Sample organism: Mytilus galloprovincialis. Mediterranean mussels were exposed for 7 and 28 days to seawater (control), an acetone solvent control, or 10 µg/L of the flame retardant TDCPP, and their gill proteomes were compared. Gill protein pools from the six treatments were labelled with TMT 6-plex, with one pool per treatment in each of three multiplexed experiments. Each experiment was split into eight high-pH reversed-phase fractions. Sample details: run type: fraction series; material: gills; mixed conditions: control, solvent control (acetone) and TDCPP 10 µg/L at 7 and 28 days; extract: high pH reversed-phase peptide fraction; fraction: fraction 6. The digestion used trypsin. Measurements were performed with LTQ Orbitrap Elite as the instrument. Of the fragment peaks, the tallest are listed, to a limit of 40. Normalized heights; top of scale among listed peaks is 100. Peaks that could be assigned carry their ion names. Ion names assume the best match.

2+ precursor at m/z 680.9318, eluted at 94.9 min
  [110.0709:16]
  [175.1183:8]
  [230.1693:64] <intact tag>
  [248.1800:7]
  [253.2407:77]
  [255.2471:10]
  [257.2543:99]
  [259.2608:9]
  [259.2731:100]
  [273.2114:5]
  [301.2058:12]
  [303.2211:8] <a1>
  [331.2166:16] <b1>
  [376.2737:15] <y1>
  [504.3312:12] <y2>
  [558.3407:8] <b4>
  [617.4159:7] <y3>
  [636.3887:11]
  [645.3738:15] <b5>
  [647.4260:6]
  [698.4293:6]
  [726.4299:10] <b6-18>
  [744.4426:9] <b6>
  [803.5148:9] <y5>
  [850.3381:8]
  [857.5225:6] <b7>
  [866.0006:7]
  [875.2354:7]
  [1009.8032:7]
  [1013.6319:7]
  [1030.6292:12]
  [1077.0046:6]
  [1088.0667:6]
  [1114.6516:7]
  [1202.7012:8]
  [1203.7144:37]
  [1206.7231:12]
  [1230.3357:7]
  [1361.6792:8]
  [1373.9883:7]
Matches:
1. [TMT6plex]-TAVGSVLQK[TMT6plex] (99%)
PTMs: a TMT 6/10/11-plex tag on the N-terminus and a TMT 6/10/11-plex tag on K9
Molecular formula: C55[13C]8H111N13[15N]2O17
Calculated monoisotopic mass: 1359.8491 Da
Mass error: -0.1 ppm
Share of listed intensity explained: 26%
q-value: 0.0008
Organism: Mytilus galloprovincialis
Measured neutral mass: 1359.849 Da
Order taken from the database: A2-G4